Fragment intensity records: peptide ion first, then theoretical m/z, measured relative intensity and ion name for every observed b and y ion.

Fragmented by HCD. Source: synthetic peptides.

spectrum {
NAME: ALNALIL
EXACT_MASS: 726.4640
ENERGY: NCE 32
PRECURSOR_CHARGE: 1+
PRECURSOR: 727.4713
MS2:
370.208:999 b4
299.171:739 b3
483.293:380 b5
185.128:110 b2
596.377:40 b6
245.186:20 y2
}

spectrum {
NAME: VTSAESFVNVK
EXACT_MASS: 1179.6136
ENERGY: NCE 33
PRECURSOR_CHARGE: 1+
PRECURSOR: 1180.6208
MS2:
360.224:999 y3
459.293:789 y4
722.336:559 b7
693.393:500 y6
606.361:420 y5
488.235:380 b5
575.267:380 b6
821.404:310 b8
1034.515:290 b10
935.447:280 b9
980.505:180 y9
822.436:170 y7
147.113:160 y1
359.193:160 b4
246.181:150 y2
201.123:90 b2
288.155:90 b3
893.473:80 y8
1081.552:80 y10
}

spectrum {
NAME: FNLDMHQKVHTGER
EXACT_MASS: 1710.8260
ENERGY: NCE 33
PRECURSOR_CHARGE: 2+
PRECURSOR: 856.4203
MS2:
599.290:999 y5
954.512:975 y8
826.453:833 y7
262.119:820 b2
698.358:619 y6
1091.570:619 y9
611.809:606 y10++
175.119:559 y1
758.329:559 b6
462.231:452 y4
546.289:369 y9++
725.865:357 y12++
1337.638:345 y11
1222.611:333 y10
886.388:321 b7
490.230:262 b4
782.886:250 y13++
}

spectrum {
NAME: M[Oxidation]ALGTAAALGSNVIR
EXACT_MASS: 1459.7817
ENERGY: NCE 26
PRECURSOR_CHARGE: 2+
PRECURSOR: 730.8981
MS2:
1129.632:999 y12
332.164:739 b3
645.368:709 y6
900.526:699 y9
829.489:559 y8
971.563:539 y10
219.080:490 b2
758.452:460 y7
1072.611:270 y11
1242.716:220 y13
561.270:130 b6
588.346:130 y5
490.233:110 b5
703.344:110 b8
389.185:100 b4
632.307:100 b7
175.119:80 y1
621.862:70 y13++
816.428:70 b9
288.203:60 y2
501.314:60 y4
387.271:30 y3
1313.754:30 y14
873.450:20 b10
1173.593:10 b13
1286.677:10 b14
}

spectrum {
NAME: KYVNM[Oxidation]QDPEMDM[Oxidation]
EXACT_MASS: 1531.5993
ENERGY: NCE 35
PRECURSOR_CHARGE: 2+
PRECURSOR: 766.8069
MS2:
166.053:999 y1
281.080:979 y2
895.398:410 b7
638.216:300 y5
412.121:260 y3
391.234:160 b3
1121.493:140 b9
780.371:80 b6
652.312:60 b5
292.166:40 b2
505.277:30 b4
1252.534:30 b10
448.203:20 b7++
753.243:20 y6
}

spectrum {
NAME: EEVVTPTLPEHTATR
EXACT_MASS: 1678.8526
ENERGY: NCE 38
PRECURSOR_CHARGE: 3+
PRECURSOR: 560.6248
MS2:
811.406:999 y7
259.092:300 b2
406.206:240 y7++
585.310:180 y5
1025.537:120 y9
1122.590:120 y10
924.490:110 y8
561.799:100 y10++
448.251:80 y4
462.749:80 y8++
714.353:80 y6
175.119:60 y1
293.159:60 y5++
358.161:50 b3
347.204:30 y3
276.167:20 y2
513.272:20 y9++
}

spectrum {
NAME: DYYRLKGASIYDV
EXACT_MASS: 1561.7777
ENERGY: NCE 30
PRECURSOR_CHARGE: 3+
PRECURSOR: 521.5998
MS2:
118.086:999 y1
723.357:880 b12++
233.113:677 y2
279.098:322 b2
584.311:322 b10++
839.441:271 b6
724.351:203 y7
642.851:152 y11++
527.769:135 b9++
561.319:135 y10++
598.262:119 b4
665.843:102 b11++
711.346:102 b5
484.253:68 b8++
967.500:68 b8
396.177:34 y3
896.462:34 b7
1054.532:34 b9
}

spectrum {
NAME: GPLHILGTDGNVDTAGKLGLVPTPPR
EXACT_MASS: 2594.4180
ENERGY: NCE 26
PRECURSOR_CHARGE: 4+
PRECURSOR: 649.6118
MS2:
567.325:999 y5
711.409:659 y14++
284.166:460 y5++
965.523:260 b20++
653.896:230 y13++
369.224:210 y3
908.981:160 b19++
1075.553:160 b11
1015.057:120 b21++
538.280:110 b11++
587.814:110 b12++
631.393:100 b6
567.853:80 y11++
518.309:70 b5
603.372:70 y12++
760.943:70 y15++
470.272:60 y4
836.499:60 y8
645.328:50 b13++
666.393:50 y6
904.489:50 b9
961.510:50 b10
333.700:40 y6++
789.462:40 b8
949.583:40 y9
1174.621:40 b12
175.119:30 y1
405.224:30 b4
1461.733:30 b15
268.166:20 b3
688.414:20 b7
695.852:20 b14++
817.965:20 y16++
823.928:20 b17++
846.476:20 y17++
903.989:20 y18++
1289.648:20 b13
185.116:10 y3++
452.748:10 b9++
731.370:10 b15++
}

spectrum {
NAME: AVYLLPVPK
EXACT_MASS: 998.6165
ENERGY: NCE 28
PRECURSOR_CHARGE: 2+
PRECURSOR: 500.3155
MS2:
829.518:999 y7
553.371:559 y5
440.287:509 y4
244.166:430 y2
666.455:400 y6
171.113:330 b2
334.176:200 b3
415.263:150 y7++
447.260:80 b4
343.234:20 y3
560.344:20 b5
147.113:10 y1
277.189:10 y5++
928.587:10 y8
}

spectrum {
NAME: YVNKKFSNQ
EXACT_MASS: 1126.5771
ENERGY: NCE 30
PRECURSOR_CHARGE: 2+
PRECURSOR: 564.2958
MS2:
865.453:999 y7
147.076:539 y1
263.139:519 b2
433.230:500 y7++
482.764:490 y8++
623.315:320 y5
751.410:230 y6
377.182:150 b3
780.440:150 b6
964.521:150 y8
981.515:150 b8
261.119:120 y2
491.261:80 b8++
633.372:80 b5
505.277:60 b4
}

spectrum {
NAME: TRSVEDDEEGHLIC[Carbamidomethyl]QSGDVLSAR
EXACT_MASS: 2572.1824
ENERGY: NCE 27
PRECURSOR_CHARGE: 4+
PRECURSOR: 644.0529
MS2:
446.272:999 y4
741.347:839 b13++
717.389:559 y7
1014.932:500 b18++
333.188:490 y3
684.805:440 b12++
821.362:430 b14++
545.341:340 y5
804.421:310 y8
660.367:270 y6
885.392:270 b15++
628.263:200 b11++
619.607:150 b16+++
803.353:90 b7
1064.466:90 b19++
688.326:70 b6
246.156:60 y2
573.299:60 b5
928.908:60 b16++
1065.474:60 y19++
175.119:50 y1
273.174:50 y5++
957.418:50 b17++
223.640:40 y4++
402.180:40 b7++
547.911:40 b14+++
444.257:30 b4
546.759:30 y10++
676.957:30 b18+++
466.701:20 b8++
494.567:20 b13+++
531.223:20 b9++
1061.438:20 b9
1118.460:20 b10
1255.519:20 b11
1481.687:20 b13
419.178:10 b11+++
}

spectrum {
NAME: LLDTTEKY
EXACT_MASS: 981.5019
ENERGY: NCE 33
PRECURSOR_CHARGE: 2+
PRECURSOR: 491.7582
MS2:
756.341:999 y6
310.176:500 y2
869.425:430 y7
227.175:320 b2
641.314:290 y5
182.081:220 y1
439.219:150 y3
540.266:150 y4
342.202:70 b3
}

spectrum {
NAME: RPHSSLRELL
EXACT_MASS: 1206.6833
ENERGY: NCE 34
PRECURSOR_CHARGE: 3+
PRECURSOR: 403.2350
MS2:
254.161:999 b2
817.478:420 y7
482.260:320 b8++
730.446:310 y6
391.220:240 b3
132.102:220 y1
196.114:220 b3++
417.738:180 b7++
643.414:180 y5
530.330:150 y4
477.772:90 y8++
538.802:70 b9++
239.630:60 b4++
565.284:40 b5
678.368:30 b6
245.186:20 y2
283.146:20 b5++
}